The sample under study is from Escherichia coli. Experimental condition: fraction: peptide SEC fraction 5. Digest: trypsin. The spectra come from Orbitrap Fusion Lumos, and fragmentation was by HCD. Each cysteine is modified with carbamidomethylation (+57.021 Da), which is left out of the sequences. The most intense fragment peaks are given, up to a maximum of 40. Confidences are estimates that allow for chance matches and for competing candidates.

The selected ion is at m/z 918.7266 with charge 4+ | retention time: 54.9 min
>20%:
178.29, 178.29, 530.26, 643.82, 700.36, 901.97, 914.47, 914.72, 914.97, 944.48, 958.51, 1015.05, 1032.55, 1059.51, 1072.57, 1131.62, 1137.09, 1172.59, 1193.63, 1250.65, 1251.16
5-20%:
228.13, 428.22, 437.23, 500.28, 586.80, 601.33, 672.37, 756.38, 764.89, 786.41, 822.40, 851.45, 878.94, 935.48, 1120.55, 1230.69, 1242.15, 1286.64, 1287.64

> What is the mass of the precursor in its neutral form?
Computed: 3670.877 Da. Method: (m/z − 1.00728) × 4.

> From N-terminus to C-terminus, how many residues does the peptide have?
33 residues.

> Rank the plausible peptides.
RTEITANSADINLEDLITQEDVVVTLSHQGYVK (98%)

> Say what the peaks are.
internal IN at 228.13; b8-H2O^2 at 428.22; b8^2 at 437.23; b4 at 500.28; b10^2 at 530.26; b11^2 at 586.80; b5 at 601.33; b12^2 at 643.82; b6 at 672.37; b13^2 at 700.36; b14-NH3^2 at 756.38; b14^2 at 764.89; b7 at 786.41; b15^2 at 822.40; y15^2 at 851.45; b16^2 at 878.94; y16^2 at 901.97; parent-NH3^4 at 914.47; parent-NH3^4 iso1 at 914.72; parent-NH3^4 iso2 at 914.97; b17^2 at 935.48; b9 at 944.48; y17^2 at 958.51; y18^2 at 1015.05; y9 at 1032.55; b10 at 1059.51; y19^2 at 1072.57; y10 at 1131.62; y20^2 at 1137.09; b11 at 1172.59; y21^2 at 1193.63; y11 at 1230.69; y22-NH3^2 at 1242.15; y22^2 at 1250.65; y22^2 iso1 at 1251.16; b12 at 1286.64; b12 iso1 at 1287.64